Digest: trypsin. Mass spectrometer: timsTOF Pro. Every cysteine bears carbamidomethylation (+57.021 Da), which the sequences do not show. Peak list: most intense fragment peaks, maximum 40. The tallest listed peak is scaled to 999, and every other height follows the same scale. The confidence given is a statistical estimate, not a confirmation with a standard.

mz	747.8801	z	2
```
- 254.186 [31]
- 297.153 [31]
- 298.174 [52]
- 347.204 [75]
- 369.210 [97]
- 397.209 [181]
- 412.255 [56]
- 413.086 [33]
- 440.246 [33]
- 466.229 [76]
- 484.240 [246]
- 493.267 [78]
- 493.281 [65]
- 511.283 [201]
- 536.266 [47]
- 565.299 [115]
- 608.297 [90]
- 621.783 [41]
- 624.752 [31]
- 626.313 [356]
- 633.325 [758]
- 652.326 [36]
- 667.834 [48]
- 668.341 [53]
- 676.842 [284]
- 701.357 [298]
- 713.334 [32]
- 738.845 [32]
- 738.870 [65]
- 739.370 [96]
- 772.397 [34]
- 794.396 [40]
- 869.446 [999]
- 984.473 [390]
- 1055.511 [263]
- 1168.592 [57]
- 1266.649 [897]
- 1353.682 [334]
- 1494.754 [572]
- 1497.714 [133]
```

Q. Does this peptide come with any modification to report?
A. No, there is none to report.

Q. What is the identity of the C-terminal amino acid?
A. R (arginine).

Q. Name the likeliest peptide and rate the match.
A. AASPLADPAPAADTAR
Posterior probability: 99%

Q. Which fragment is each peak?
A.
* 298.174 = int SPL
* 347.204 = y3
* 369.210 = int ASPL
* 397.209 = int PLAD
* 412.255 = a5
* 440.246 = b5
* 493.281 = b6-18
* 511.283 = b6
* 565.299 = int PLADPA
* 608.297 = b7-18
* 626.313 = b7
* 633.325 = y13(2+)
* 667.834 = y14-18(2+)
* 668.341 = y14-18(2+) 13C
* 676.842 = y14(2+)
* 701.357 = y7
* 738.870 = precursor-18(2+)
* 739.370 = precursor-17(2+)
* 772.397 = y8
* 794.396 = b9
* 869.446 = y9
* 984.473 = y10
* 1055.511 = y11
* 1168.592 = y12
* 1494.754 = precursor

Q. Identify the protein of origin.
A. 7,8-dihydroneopterin aldolase (CCNA_00421, A0A0H3C4M3), residues 2 to 17.

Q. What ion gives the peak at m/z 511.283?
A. Assignment for m/z 511.283: b6, i.e. the first 6 residues (AASPLA), charge 1+.

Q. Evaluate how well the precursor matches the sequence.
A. Referenced to the computed m/z of 747.8810, the error is -1.2 ppm.

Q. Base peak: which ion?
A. The signal at m/z 869.446 is annotated y9: the last 9 residues (PAPAADTAR), charge 1+.